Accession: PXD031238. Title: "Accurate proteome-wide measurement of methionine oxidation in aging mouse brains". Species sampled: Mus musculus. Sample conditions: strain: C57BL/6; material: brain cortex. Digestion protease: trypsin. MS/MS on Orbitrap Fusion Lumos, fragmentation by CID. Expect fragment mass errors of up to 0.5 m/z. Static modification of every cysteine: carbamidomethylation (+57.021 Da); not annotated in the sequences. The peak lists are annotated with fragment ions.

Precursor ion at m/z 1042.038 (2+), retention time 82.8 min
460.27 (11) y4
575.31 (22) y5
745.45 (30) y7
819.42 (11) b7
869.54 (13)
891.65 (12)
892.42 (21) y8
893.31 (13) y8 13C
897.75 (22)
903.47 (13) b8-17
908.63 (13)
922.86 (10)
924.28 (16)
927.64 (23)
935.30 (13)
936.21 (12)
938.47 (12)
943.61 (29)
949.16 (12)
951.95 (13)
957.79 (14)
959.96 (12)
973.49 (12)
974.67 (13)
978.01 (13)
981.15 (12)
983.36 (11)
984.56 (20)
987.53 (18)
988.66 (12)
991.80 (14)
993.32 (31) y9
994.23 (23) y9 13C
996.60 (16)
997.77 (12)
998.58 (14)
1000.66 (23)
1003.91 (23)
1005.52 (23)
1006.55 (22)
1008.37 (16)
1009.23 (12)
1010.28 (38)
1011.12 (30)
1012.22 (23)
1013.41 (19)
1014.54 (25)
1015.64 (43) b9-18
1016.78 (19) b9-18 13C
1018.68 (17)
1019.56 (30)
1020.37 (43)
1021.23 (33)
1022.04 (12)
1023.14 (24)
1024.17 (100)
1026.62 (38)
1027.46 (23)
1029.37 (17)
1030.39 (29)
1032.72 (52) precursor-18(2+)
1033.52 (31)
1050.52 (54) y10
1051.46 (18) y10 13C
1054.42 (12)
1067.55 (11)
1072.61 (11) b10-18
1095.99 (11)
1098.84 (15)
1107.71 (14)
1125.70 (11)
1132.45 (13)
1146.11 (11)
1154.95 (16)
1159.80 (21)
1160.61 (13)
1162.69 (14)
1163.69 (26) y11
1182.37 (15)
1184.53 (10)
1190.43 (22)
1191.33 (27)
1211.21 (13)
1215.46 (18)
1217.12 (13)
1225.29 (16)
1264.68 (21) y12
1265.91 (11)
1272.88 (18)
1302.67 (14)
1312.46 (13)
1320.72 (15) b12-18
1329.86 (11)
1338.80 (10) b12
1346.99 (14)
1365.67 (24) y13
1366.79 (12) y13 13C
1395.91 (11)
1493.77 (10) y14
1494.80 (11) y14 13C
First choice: LFSEIQTTLGTFGLN[+0.9840]GLDR
Probability: 0.98
Lower-ranked matches: nothing close
Calculated monoisotopic mass: 2082.0633 Da
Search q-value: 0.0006
Protein match: WASH complex subunit 5 (Washc5, Q8C2E7)
Species: Mus musculus
Precursor neutral mass: 2082.061 Da
Order not shown by the fragments: L1-I5, G13-L14, G16-R19